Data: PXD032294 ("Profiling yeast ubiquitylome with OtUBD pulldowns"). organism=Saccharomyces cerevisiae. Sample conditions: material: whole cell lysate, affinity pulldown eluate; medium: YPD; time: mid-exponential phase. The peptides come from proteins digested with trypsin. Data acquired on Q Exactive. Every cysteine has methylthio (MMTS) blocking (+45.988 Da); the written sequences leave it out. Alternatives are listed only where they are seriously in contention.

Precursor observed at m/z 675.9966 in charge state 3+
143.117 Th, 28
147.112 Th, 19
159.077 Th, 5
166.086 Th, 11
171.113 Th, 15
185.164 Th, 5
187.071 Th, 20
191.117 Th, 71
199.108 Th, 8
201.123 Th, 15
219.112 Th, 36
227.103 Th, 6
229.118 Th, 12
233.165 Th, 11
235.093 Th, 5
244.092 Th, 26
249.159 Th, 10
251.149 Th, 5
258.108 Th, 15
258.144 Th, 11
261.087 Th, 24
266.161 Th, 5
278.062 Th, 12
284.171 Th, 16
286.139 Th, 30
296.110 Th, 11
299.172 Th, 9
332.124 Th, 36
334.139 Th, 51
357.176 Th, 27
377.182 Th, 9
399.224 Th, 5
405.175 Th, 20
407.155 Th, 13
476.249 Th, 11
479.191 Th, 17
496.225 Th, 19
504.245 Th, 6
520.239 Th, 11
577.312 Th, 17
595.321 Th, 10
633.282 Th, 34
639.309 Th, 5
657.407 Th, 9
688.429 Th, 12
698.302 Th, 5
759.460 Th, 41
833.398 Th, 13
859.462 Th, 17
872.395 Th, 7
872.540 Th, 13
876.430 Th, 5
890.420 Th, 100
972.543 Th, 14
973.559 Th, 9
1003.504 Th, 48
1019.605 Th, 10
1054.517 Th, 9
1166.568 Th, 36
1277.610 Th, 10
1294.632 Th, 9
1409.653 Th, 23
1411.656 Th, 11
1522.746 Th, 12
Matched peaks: 143.117 = internal-AV-CO; 147.112 = y1; 159.077 = internal-AD-CO; 171.113 = internal-AV; 187.071 = internal-AD; 191.117 = a2; 201.123 = internal-SI; 219.112 = b2; 229.118 = internal-LD; 244.092 = internal-DQ; 251.149 = internal-IH; 258.108 = internal-ADA; 258.144 = internal-IGS; 286.139 = internal-DAV; 296.110 = y2; 334.139 = b3; 357.176 = internal-LDQ; 377.182 = a4; 399.224 = internal-DAVL; 405.175 = b4; 407.155 = internal-DQY; 476.249 = a5; 496.225 = y4; 504.245 = b5; 520.239 = internal-LDQY; 633.282 = y5; 639.309 = y11-NH3^2+; 833.398 = y7; 890.420 = y8; 1003.504 = y9; 1166.568 = y10; 1277.610 = y11-NH3; 1294.632 = y11; 1409.653 = y12; 1522.746 = y13
Sequence: FADAVLDQYIGSIHSLCK (0.99)
Chemical formula: C90H140N22O27S2; Theoretical neutral mass: 2024.9700 Da; Backbone bonds with an ion: 14 of 17; Source protein: Pumilio homology domain family member 4 (PUF4, P25339); Position in protein: 556-573; Observed mass: 2024.968 Da